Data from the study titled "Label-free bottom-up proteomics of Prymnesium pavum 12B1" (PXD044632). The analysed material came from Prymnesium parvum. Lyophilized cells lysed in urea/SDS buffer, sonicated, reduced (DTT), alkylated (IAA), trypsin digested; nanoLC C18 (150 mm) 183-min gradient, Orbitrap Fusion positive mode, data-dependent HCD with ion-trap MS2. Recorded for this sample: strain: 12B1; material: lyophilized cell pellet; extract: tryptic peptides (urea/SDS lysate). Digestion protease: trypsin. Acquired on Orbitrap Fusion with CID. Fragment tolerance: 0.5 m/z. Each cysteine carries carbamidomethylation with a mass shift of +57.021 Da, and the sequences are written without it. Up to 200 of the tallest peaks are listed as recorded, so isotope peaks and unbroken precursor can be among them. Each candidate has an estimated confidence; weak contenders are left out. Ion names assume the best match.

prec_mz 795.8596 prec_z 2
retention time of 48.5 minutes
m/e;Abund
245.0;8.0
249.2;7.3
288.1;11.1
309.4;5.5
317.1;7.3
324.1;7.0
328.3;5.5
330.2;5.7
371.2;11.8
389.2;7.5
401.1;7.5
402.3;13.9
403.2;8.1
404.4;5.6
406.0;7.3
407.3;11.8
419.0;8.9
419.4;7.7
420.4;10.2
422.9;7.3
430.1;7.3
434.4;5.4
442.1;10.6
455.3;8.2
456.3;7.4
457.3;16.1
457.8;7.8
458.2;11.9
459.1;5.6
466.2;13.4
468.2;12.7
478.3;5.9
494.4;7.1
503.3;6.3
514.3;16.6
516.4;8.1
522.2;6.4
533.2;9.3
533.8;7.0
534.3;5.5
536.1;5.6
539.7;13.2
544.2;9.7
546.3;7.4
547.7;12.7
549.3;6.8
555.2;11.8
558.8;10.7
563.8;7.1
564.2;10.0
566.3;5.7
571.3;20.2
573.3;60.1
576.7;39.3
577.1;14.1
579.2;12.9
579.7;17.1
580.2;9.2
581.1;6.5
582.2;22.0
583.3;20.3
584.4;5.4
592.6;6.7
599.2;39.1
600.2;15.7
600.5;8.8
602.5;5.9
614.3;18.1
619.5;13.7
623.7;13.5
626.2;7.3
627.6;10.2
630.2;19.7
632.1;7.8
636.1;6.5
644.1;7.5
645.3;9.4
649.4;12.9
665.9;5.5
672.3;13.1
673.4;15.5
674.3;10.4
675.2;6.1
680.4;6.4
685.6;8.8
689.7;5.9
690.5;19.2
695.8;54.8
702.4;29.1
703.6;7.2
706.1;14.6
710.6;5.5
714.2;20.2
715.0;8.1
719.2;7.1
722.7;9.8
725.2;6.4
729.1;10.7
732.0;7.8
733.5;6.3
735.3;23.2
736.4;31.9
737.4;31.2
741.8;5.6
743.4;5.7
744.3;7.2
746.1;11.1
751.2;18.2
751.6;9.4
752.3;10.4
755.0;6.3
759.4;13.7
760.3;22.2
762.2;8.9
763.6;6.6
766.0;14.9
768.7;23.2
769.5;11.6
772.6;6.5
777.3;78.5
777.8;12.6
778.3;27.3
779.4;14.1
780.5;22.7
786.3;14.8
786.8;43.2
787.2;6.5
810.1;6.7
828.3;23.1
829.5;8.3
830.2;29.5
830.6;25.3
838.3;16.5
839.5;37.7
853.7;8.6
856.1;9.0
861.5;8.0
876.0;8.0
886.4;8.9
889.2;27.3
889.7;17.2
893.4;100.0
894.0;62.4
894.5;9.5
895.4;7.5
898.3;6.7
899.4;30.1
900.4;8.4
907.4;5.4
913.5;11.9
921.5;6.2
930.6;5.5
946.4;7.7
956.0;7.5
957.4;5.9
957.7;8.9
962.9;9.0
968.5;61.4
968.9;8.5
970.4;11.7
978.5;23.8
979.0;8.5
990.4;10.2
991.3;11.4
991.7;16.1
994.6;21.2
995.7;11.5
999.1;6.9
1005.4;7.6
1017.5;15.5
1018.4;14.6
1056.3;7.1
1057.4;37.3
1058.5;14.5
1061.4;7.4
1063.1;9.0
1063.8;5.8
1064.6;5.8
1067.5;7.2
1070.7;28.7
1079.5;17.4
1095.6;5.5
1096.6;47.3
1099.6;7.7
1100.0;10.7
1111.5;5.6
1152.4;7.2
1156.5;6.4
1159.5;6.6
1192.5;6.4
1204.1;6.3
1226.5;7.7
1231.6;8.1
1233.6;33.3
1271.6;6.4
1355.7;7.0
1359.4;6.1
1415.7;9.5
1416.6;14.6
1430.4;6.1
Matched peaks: 288.1 y2+ +LR; 516.4 y4+ +EV; 573.3 y5+ +G; 702.4 y6+ +E; 839.5 y7+ +H; 420.4 y7++; 968.5 y8+ +E; 1096.6 y9+ +Q; 614.3 y10++ +M; 695.8 y11++ +Y; 1416.6 b12+; 735.3 b6-NH3+; 1057.4 b9-H2O+; 786.8 precursor-H2O++; 703.6 y6+ isotope; 1058.5 b9-H2O+ isotope
Leading candidate: AEYMQEHEGEVLR (confident)
Calculated monoisotopic mass: 1589.7144 Da
Precursor mass error: -6.1 ppm
Backbone bonds with an ion: 10 of 12
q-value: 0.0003
Organism: Prymnesium parvum
Precursor neutral mass: 1589.705 Da
Residues the ladder does not order: A1-E2, E10-V11